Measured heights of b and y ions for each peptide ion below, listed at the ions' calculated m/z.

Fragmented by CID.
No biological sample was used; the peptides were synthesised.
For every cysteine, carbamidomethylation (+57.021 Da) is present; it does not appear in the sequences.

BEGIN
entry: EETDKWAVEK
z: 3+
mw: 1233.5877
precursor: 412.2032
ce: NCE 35
| # | Ion m/z | RelativeIntensity | label |
| ---: | ---: | ---: | ---: |
| 1 | 147.113 | 3 | y1 |
| 2 | 188.116 | 7 | y3(2+) |
| 3 | 223.634 | 13 | y4(2+) |
| 4 | 259.092 | 1 | b2 |
| 5 | 276.155 | 9 | y2 |
| 6 | 302.135 | 1 | b5(2+) |
| 7 | 316.674 | 9 | y5(2+) |
| 8 | 375.224 | 83 | y3 |
| 9 | 380.721 | 12 | y6(2+) |
| 10 | 395.174 | 6 | b6(2+) |
| 11 | 438.235 | 21 | y7(2+) |
| 12 | 446.261 | 100 | y4 |
| 13 | 475.167 | 2 | b4 |
| 14 | 480.227 | 2 | b8(2+) |
| 15 | 488.759 | 38 | y8(2+) |
| 16 | 544.748 | 4 | b9(2+) |
| 17 | 553.280 | 4 | y9(2+) |
| 18 | 603.262 | 1 | b5 |
| 19 | 632.340 | 3 | y5 |
| 20 | 789.341 | 1 | b6 |
| 21 | 860.378 | 1 | b7 |
END

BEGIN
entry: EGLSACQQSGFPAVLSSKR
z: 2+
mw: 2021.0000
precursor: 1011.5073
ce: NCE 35
| # | Ion m/z | RelativeIntensity | label |
| ---: | ---: | ---: | ---: |
| 1 | 300.155 | 1 | b3 |
| 2 | 303.214 | 1 | y2 |
| 3 | 387.187 | 1 | b4 |
| 4 | 390.246 | 3 | y3 |
| 5 | 458.225 | 1 | b5 |
| 6 | 477.278 | 14 | y4 |
| 7 | 531.309 | 1 | y10(2+) |
| 8 | 590.362 | 24 | y5 |
| 9 | 618.255 | 1 | b6 |
| 10 | 689.430 | 11 | y6 |
| 11 | 702.883 | 2 | y13(2+) |
| 12 | 746.314 | 2 | b7 |
| 13 | 760.468 | 4 | y7 |
| 14 | 782.899 | 14 | y14(2+) |
| 15 | 818.417 | 11 | y15(2+) |
| 16 | 857.520 | 100 | y8 |
| 17 | 861.933 | 20 | y16(2+) |
| 18 | 874.372 | 3 | b8 |
| 19 | 918.475 | 7 | y17(2+) |
| 20 | 924.451 | 1 | b18(2+) |
| 21 | 961.404 | 2 | b9 |
| 22 | 1004.589 | 10 | y9 |
| 23 | 1018.426 | 1 | b10 |
| 24 | 1061.610 | 29 | y10 |
| 25 | 1148.642 | 45 | y11 |
| 26 | 1165.494 | 9 | b11 |
| 27 | 1262.547 | 1 | b12 |
| 28 | 1276.701 | 18 | y12 |
| 29 | 1333.584 | 2 | b13 |
| 30 | 1404.759 | 12 | y13 |
| 31 | 1432.653 | 5 | b14 |
| 32 | 1545.737 | 4 | b15 |
| 33 | 1564.790 | 7 | y14 |
| 34 | 1632.769 | 1 | b16 |
| 35 | 1635.827 | 2 | y15 |
| 36 | 1719.801 | 1 | b17 |
| 37 | 1722.859 | 1 | y16 |
| 38 | 1847.896 | 2 | b18 |
END

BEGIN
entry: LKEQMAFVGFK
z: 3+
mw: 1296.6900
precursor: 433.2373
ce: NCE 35
| # | Ion m/z | RelativeIntensity | label |
| ---: | ---: | ---: | ---: |
| 1 | 147.113 | 2 | y1 |
| 2 | 176.105 | 1 | y3(2+) |
| 3 | 186.118 | 1 | b3(2+) |
| 4 | 225.639 | 8 | y4(2+) |
| 5 | 242.186 | 4 | b2 |
| 6 | 250.147 | 1 | b4(2+) |
| 7 | 294.181 | 8 | y2 |
| 8 | 299.173 | 23 | y5(2+) |
| 9 | 315.668 | 16 | b5(2+) |
| 10 | 334.692 | 7 | y6(2+) |
| 11 | 351.186 | 82 | b6(2+) |
| 12 | 351.203 | 82 | y3 |
| 13 | 371.229 | 4 | b3 |
| 14 | 400.212 | 10 | y7(2+) |
| 15 | 424.720 | 18 | b7(2+) |
| 16 | 450.271 | 52 | y4 |
| 17 | 464.241 | 1 | y8(2+) |
| 18 | 474.255 | 8 | b8(2+) |
| 19 | 499.287 | 6 | b4 |
| 20 | 502.765 | 3 | b9(2+) |
| 21 | 528.763 | 6 | y9(2+) |
| 22 | 576.299 | 2 | b10(2+) |
| 23 | 592.810 | 17 | y10(2+) |
| 24 | 597.340 | 100 | y5 |
| 25 | 630.328 | 9 | b5 |
| 26 | 668.377 | 33 | y6 |
| 27 | 701.365 | 15 | b6 |
| 28 | 799.417 | 3 | y7 |
| 29 | 848.433 | 7 | b7 |
| 30 | 927.476 | 1 | y8 |
| 31 | 1004.523 | 1 | b9 |
| 32 | 1056.518 | 1 | y9 |
END

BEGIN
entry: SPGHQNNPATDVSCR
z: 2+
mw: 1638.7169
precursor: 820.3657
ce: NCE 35
| # | Ion m/z | RelativeIntensity | label |
| ---: | ---: | ---: | ---: |
| 1 | 335.150 | 3 | y2 |
| 2 | 379.172 | 8 | b4 |
| 3 | 422.182 | 23 | y3 |
| 4 | 507.231 | 8 | b5 |
| 5 | 521.250 | 66 | y4 |
| 6 | 560.244 | 4 | b11(2+) |
| 7 | 621.274 | 10 | b6 |
| 8 | 631.283 | 5 | y11(2+) |
| 9 | 636.277 | 17 | y5 |
| 10 | 653.295 | 4 | b13(2+) |
| 11 | 699.813 | 100 | y12(2+) |
| 12 | 728.323 | 88 | y13(2+) |
| 13 | 733.310 | 3 | b14(2+) |
| 14 | 735.317 | 29 | b7 |
| 15 | 737.325 | 21 | y6 |
| 16 | 776.850 | 41 | y14(2+) |
| 17 | 808.362 | 7 | y7 |
| 18 | 832.370 | 2 | b8 |
| 19 | 903.407 | 10 | b9 |
| 20 | 905.415 | 95 | y8 |
| 21 | 1004.454 | 12 | b10 |
| 22 | 1019.457 | 27 | y9 |
| 23 | 1119.481 | 42 | b11 |
| 24 | 1133.500 | 38 | y10 |
| 25 | 1218.550 | 23 | b12 |
| 26 | 1261.559 | 24 | y11 |
| 27 | 1305.582 | 3 | b13 |
| 28 | 1398.618 | 2 | y12 |
| 29 | 1455.639 | 8 | y13 |
| 30 | 1465.612 | 3 | b14 |
END

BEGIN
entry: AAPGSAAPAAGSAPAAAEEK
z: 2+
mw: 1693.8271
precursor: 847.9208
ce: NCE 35
| # | Ion m/z | RelativeIntensity | label |
| ---: | ---: | ---: | ---: |
| 1 | 240.134 | 1 | b3 |
| 2 | 276.155 | 1 | y2 |
| 3 | 297.156 | 1 | b4 |
| 4 | 384.188 | 2 | b5 |
| 5 | 405.198 | 1 | y3 |
| 6 | 455.225 | 3 | b6 |
| 7 | 476.235 | 2 | y4 |
| 8 | 501.249 | 1 | y11(2+) |
| 9 | 526.262 | 10 | b7 |
| 10 | 547.272 | 1 | y5 |
| 11 | 585.293 | 1 | y13(2+) |
| 12 | 618.309 | 1 | y6 |
| 13 | 620.812 | 1 | y14(2+) |
| 14 | 623.315 | 1 | b8 |
| 15 | 656.331 | 1 | y15(2+) |
| 16 | 694.352 | 2 | b9 |
| 17 | 699.847 | 1 | y16(2+) |
| 18 | 715.362 | 9 | y7 |
| 19 | 728.357 | 1 | y17(2+) |
| 20 | 765.389 | 5 | b10 |
| 21 | 776.884 | 100 | y18(2+) |
| 22 | 786.399 | 3 | y8 |
| 23 | 812.402 | 2 | y19(2+) |
| 24 | 822.410 | 1 | b11 |
| 25 | 873.431 | 2 | y9 |
| 26 | 909.442 | 2 | b12 |
| 27 | 930.453 | 9 | y10 |
| 28 | 980.480 | 4 | b13 |
| 29 | 1001.490 | 3 | y11 |
| 30 | 1072.527 | 1 | y12 |
| 31 | 1077.532 | 1 | b14 |
| 32 | 1148.569 | 1 | b15 |
| 33 | 1169.580 | 43 | y13 |
| 34 | 1219.607 | 1 | b16 |
| 35 | 1240.617 | 7 | y14 |
| 36 | 1290.644 | 2 | b17 |
| 37 | 1311.654 | 2 | y15 |
| 38 | 1398.686 | 1 | y16 |
| 39 | 1419.686 | 1 | b18 |
| 40 | 1455.707 | 1 | y17 |
| 41 | 1548.729 | 1 | b19 |
| 42 | 1552.760 | 1 | y18 |
END

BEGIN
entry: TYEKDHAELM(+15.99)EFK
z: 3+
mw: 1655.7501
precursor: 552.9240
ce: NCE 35
| # | Ion m/z | RelativeIntensity | label |
| ---: | ---: | ---: | ---: |
| 1 | 265.118 | 13 | b2 |
| 2 | 294.181 | 24 | y2 |
| 3 | 319.145 | 1 | b5(2+) |
| 4 | 342.175 | 1 | y5(2+) |
| 5 | 387.674 | 8 | b6(2+) |
| 6 | 394.161 | 3 | b3 |
| 7 | 406.697 | 1 | y6(2+) |
| 8 | 423.193 | 6 | b7(2+) |
| 9 | 423.224 | 6 | y3 |
| 10 | 442.215 | 3 | y7(2+) |
| 11 | 487.714 | 11 | b8(2+) |
| 12 | 510.745 | 9 | y8(2+) |
| 13 | 522.256 | 1 | b4 |
| 14 | 544.256 | 4 | b9(2+) |
| 15 | 568.258 | 3 | y9(2+) |
| 16 | 570.259 | 4 | y4 |
| 17 | 617.774 | 2 | b10(2+) |
| 18 | 632.306 | 15 | y10(2+) |
| 19 | 637.283 | 2 | b5 |
| 20 | 682.295 | 31 | b11(2+) |
| 21 | 683.343 | 16 | y5 |
| 22 | 696.827 | 100 | y11(2+) |
| 23 | 755.830 | 4 | b12(2+) |
| 24 | 774.342 | 7 | b6 |
| 25 | 778.359 | 14 | y12(2+) |
| 26 | 812.386 | 14 | y6 |
| 27 | 845.379 | 1 | b7 |
| 28 | 883.423 | 9 | y7 |
| 29 | 974.421 | 1 | b8 |
| 30 | 1020.482 | 1 | y8 |
| 31 | 1087.505 | 1 | b9 |
| 32 | 1135.509 | 1 | y9 |
| 33 | 1234.541 | 1 | b10 |
| 34 | 1363.583 | 1 | b11 |
END

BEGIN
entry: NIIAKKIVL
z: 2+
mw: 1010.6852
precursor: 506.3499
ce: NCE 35
| # | Ion m/z | RelativeIntensity | label |
| ---: | ---: | ---: | ---: |
| 1 | 228.134 | 39 | b2 |
| 2 | 231.170 | 13 | y2 |
| 3 | 300.726 | 1 | y5(2+) |
| 4 | 336.244 | 2 | y6(2+) |
| 5 | 341.218 | 28 | b3 |
| 6 | 344.254 | 2 | y3 |
| 7 | 392.786 | 70 | y7(2+) |
| 8 | 412.255 | 9 | b4 |
| 9 | 440.803 | 64 | b8(2+) |
| 10 | 449.328 | 28 | y8(2+) |
| 11 | 472.349 | 14 | y4 |
| 12 | 540.350 | 14 | b5 |
| 13 | 600.444 | 15 | y5 |
| 14 | 668.445 | 10 | b6 |
| 15 | 671.481 | 58 | y6 |
| 16 | 781.529 | 19 | b7 |
| 17 | 784.565 | 100 | y7 |
| 18 | 880.598 | 7 | b8 |
| 19 | 897.650 | 1 | y8 |
END